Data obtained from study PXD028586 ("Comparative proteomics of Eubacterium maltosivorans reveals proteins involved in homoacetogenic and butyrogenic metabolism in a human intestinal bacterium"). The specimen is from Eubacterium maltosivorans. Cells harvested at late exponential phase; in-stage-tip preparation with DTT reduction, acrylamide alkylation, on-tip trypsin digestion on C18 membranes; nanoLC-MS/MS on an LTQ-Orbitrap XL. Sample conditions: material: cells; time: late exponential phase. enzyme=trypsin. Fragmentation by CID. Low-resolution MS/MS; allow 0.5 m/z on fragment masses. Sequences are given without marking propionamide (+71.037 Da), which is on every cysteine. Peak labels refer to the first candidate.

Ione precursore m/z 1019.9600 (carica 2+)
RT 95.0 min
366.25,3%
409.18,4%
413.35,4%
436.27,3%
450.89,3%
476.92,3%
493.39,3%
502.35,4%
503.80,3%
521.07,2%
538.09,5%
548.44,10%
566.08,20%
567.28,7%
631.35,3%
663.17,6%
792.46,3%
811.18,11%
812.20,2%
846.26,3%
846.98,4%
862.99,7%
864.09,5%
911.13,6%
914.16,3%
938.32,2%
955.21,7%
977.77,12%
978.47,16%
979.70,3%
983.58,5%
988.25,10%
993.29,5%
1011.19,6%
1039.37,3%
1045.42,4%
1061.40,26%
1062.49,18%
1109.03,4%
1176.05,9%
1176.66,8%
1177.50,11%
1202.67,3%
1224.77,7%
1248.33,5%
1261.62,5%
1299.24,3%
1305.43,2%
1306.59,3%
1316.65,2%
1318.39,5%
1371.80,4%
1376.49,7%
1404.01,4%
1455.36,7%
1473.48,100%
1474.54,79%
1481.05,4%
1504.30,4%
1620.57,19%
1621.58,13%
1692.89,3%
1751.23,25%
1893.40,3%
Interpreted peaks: 436.27 is y4, 792.46 is y8, 1061.40 is y11, 1176.66 is y12, 1305.43 is y13, 1376.49 is y14, 1473.48 is y15, 1620.57 is y16, 811.18 is y16^2+, 566.08 is b5, 663.17 is b6, 978.47 is b9, 1318.39 is b13, 1504.30 is b15, 538.09 is a5, 1062.49 is y11 isotope, 1474.54 is y15 isotope, 1621.58 is y16 isotope
Leading candidate: M[Oxidation]AEAFPAEDPGDAADVFAAK
Assignment confidence: 99%
Other possibilities: none in contention
Modifications: oxidation on M1 | Formula: C89H131N21O32S | Matched intensity: 59% | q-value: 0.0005 | Source protein: Zinc ribbon domain-containing protein (CPZ25_006465, A0A4P9C6N6) | Protein positions: 33-52 | Precursor neutral mass: 2037.905 Da